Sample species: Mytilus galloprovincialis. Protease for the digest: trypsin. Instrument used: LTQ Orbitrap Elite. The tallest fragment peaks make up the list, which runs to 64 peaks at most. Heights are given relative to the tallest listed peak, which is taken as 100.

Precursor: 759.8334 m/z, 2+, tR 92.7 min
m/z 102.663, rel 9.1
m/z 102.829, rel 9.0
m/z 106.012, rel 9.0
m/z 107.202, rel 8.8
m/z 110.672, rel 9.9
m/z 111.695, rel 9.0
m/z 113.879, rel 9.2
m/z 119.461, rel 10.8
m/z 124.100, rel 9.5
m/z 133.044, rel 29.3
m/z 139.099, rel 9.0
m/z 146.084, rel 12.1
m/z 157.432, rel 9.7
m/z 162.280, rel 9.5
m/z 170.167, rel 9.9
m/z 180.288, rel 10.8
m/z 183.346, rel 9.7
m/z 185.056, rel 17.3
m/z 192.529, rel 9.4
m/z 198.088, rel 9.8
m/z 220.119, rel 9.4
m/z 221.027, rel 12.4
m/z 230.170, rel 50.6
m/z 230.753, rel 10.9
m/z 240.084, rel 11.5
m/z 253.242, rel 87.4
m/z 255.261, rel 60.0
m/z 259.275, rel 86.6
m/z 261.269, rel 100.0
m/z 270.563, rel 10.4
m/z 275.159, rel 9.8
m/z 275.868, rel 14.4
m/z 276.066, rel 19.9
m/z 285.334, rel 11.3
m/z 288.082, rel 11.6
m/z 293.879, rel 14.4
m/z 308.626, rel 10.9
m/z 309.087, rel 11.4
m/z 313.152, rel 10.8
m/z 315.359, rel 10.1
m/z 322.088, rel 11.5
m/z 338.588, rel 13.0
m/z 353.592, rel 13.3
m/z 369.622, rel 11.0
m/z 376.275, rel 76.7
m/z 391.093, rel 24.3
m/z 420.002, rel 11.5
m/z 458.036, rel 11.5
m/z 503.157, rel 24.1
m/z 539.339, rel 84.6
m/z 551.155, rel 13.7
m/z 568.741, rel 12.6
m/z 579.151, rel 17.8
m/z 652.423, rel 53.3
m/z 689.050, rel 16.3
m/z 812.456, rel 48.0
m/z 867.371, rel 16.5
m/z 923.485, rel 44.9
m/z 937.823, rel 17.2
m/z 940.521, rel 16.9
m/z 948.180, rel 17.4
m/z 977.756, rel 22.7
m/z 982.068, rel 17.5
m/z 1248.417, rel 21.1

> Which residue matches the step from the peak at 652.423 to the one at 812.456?
Observed 160.033, residue mass 160.031, matched to cysteine (C) with carbamidomethylation.

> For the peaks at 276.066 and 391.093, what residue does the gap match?
The gap comes to 115.027. The residue that fits is aspartate (D), residue mass 115.027.

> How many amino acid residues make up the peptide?
10 amino acid residues.

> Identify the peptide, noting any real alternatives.
  C[Carbamidomethyl]DDGMQC[Carbamidomethyl]IYK[TMT6plex]	almost certain

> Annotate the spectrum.
y1 376.275
y2 539.339
y3 652.423
y4 812.456
y5 940.521
b2 276.066
b3 391.093
b5 579.151
y5-NH3 923.485
a1 133.044
int(DDG) 288.082
whole tag 230.170

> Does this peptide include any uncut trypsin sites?
Count: 0.